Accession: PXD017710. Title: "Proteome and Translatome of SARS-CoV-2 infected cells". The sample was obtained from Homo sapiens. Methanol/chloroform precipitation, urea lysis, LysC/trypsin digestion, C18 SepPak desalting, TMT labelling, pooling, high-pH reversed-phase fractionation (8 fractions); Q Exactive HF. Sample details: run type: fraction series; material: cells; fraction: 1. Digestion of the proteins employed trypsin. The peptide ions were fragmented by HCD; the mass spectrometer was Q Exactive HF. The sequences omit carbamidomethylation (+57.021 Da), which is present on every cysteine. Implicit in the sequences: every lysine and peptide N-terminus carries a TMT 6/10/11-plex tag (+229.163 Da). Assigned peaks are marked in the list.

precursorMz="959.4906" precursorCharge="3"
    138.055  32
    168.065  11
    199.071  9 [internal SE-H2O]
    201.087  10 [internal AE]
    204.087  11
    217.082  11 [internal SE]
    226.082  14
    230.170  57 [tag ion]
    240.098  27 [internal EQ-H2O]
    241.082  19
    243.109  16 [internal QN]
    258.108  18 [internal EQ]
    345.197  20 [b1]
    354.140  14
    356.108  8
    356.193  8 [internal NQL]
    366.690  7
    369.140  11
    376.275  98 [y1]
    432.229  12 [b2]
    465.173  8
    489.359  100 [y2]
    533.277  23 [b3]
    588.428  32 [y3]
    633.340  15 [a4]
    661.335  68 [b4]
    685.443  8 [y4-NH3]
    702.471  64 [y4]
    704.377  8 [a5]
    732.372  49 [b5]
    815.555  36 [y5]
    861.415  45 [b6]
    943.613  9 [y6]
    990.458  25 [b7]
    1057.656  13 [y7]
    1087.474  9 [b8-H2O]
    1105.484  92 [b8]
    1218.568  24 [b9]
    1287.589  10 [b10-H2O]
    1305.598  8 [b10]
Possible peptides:
1. DSTQAEEDLSEQEQNQLNVLK: 99%
Modified residues: only the fixed ones; Mass error: +1.6 ppm; Backbone bonds with an ion: 17 of 20; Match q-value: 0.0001; Taxon: Homo sapiens